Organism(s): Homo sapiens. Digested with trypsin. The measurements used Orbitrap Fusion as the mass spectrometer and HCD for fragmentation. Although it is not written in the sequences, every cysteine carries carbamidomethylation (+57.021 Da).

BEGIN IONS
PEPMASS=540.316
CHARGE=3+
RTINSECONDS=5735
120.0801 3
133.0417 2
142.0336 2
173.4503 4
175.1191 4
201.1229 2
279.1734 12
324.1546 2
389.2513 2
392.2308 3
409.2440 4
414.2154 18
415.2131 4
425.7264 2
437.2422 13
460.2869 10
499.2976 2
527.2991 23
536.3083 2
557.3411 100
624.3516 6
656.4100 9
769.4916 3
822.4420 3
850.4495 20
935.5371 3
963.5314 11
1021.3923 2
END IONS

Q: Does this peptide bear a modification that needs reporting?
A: No, nothing to report.

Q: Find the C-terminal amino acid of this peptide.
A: Arginine (R)

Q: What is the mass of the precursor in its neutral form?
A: 1617.926 Da, i.e. (m/z − 1.00728) × 3.

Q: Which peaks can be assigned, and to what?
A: 175.1191 [y1 +R] | 389.2513 [y3 +TL] | 460.2869 [y4 +A] | 557.3411 [y5 +P] | 279.1734 [y5++] | 656.4100 [y6 +V] | 769.4916 [y7 +I] | 414.2154 [b3 +YLH] | 527.2991 [b4 +L] | 624.3516 [b5 +P] | 850.4495 [b7 +PE] | 425.7264 [b7++] | 963.5314 [b8 +I] | 935.5371 [a8] | 324.1546 [int. PPE] | 437.2422 [int. LPPE] | 536.3083 [int. PPEIV]

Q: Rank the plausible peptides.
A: YLHLPPEIVPATLR (confidence 99%)

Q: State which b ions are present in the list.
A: b3, b4, b5, b7 and b8.

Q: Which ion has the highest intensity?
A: The peak at m/z 557.3411 belongs to y5, i.e. the last 5 residues (PATLR), charge 1+.

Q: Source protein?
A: Small ribosomal subunit protein eS10 (RPS10, P46783), residues 82 to 95.